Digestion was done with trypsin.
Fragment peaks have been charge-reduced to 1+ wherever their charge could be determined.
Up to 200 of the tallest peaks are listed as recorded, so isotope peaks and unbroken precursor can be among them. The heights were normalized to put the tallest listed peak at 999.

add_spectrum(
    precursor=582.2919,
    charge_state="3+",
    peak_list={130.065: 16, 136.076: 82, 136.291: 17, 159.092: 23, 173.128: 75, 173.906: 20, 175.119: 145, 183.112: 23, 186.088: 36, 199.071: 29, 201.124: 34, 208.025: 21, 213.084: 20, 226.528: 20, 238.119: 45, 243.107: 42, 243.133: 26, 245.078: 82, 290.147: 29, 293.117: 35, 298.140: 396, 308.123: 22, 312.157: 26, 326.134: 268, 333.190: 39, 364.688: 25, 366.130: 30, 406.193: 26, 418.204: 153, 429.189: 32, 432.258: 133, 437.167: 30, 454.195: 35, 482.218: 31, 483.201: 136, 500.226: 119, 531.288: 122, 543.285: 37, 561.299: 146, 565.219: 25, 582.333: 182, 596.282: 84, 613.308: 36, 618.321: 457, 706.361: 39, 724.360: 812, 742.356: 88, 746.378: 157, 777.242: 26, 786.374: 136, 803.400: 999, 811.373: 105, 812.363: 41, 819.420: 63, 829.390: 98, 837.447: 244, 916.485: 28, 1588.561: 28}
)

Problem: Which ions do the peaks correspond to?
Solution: y7 = 803.400, y5 = 618.321, y6 = 746.378, y3 = 418.204, y1 = 175.119, y7-NH3 = 786.374, b4-NH3 = 483.201, y4 = 531.288, b4 = 500.226, b7-H2O = 811.373, b7 = 829.390, b6 = 742.356, b5-NH3 = 596.282, internal SI-CO = 173.128, b2 = 243.107, b7-NH3 = 812.363, internal GQ = 186.088, b5 = 613.308, internal SI = 201.124, b3 = 429.189, b4-H2O = 482.218, y2 = 290.147, y8 = 916.485, internal LE = 243.133, y6-H2O^2 = 364.688, internal SI-H2O = 183.112, Imm-W = 159.092

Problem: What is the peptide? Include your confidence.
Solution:
#1 QNWALESIGQSLQDR: 0.99

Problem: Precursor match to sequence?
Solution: -0.1 ppm, based on a calculated m/z of 582.2919.

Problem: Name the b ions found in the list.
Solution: b2, b3, b4, b5, b6 and b7.

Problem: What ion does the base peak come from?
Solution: m/z 803.400, ion y7, the last 7 residues (GQSLQDR), charge 1+.

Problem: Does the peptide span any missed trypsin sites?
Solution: No.